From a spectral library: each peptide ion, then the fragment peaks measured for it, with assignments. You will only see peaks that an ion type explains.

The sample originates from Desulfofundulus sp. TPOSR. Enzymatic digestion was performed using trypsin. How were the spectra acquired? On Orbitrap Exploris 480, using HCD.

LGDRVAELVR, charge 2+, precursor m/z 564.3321
112.088 0.07 "immonium R-NH3"
143.119 0.04 "a2"
158.093 0.13 "y1-NH3"
171.114 0.06 "b2"
175.120 1.00 "y1"
257.163 0.18 "y2-NH3"
258.145 0.04 "a3"
274.187 0.05 "y2"
286.142 0.04 "b3"
370.243 0.05 "y3-NH3"
387.272 0.34 "y3"
413.255 0.04 "y7-NH3^2"
421.765 0.95 "y7^2"
425.217 0.09 "b4-NH3"
427.743 0.04 "b8^2"
442.242 0.13 "b4"
479.281 0.10 "y8^2"
507.796 0.05 "y9^2"
516.315 0.09 "y4"
555.328 0.26 "precursor-H2O^2"
555.820 0.82 "precursor-NH3^2"
587.357 0.30 "y5"
686.425 0.34 "y6"
713.397 0.10 "a7"
724.370 0.04 "b7-NH3"
741.391 0.59 "b7"
854.474 0.53 "b8"
925.550 0.32 "a9"
940.537 0.09 "y8-NH3"
953.547 0.54 "b9"
997.539 0.31 "y9-NH3"
Est. probability: 99%

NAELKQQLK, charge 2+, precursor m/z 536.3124
102.055 0.29 "immonium E"
129.103 0.83 "y1-H2O"
130.086 0.35 "y1-NH3"
147.113 0.55 "y1"
158.093 0.95 "a2"
169.062 0.09 "b2-NH3"
173.092 0.08 "int. AE-CO"
186.088 0.98 "b2"
201.089 0.07 "int. AE"
242.186 0.14 "y2-H2O"
260.198 0.18 "y2"
298.105 0.08 "b3-NH3"
315.131 0.57 "b3"
371.231 0.13 "y3-NH3"
379.252 0.17 "y6^2"
388.257 0.13 "y3"
428.217 0.14 "b4"
434.769 0.44 "y7-H2O^2"
443.771 0.19 "y7^2"
479.293 0.64 "y8^2"
498.306 0.24 "y4-H2O"
499.290 0.23 "y4-NH3"
516.315 0.51 "y4"
527.799 0.75 "precursor-NH3^2"
528.302 0.88 "precursor-NH3^2 M+1"
644.411 0.78 "y5"
684.372 0.15 "b6"
757.496 1.00 "y6"
812.432 0.21 "b7"
868.522 0.23 "y7-H2O"
886.538 0.86 "y7"
925.515 0.11 "b8"
Est. probability: 99%